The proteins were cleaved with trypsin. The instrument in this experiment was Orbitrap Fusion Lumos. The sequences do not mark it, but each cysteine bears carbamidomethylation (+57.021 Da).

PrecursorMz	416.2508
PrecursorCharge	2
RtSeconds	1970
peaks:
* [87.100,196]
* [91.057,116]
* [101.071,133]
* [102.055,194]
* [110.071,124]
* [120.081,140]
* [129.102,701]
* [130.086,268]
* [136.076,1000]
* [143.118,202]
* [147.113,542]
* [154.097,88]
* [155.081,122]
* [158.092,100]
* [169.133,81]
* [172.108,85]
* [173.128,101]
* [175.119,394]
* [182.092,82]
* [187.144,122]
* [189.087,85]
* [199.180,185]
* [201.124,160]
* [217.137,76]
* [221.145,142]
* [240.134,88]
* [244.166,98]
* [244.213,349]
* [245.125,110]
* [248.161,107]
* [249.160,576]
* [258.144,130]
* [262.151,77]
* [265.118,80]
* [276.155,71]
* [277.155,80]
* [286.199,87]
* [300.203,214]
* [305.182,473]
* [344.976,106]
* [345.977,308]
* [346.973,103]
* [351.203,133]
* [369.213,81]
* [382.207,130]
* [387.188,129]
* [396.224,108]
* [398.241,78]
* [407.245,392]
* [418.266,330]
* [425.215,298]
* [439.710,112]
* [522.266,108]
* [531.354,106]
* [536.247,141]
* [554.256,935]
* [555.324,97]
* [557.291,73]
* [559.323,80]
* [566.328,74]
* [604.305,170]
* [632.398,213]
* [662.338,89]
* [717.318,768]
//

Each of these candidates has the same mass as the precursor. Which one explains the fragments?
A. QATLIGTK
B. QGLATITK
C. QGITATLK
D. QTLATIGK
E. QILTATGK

A

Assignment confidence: 99%
Ions assigned: a1 (101.07); y1-H2O (129.10); y1-NH3 (130.09); y1 (147.11); a2 (172.11); b2-H2O (182.09); y4-NH3^2 (201.12); y2 (248.16); y3 (305.18); b4-H2O (396.22); precursor-H2O^2 (407.25); y4 (418.27); y5 (531.35); b6-H2O (566.33); y6 (632.40)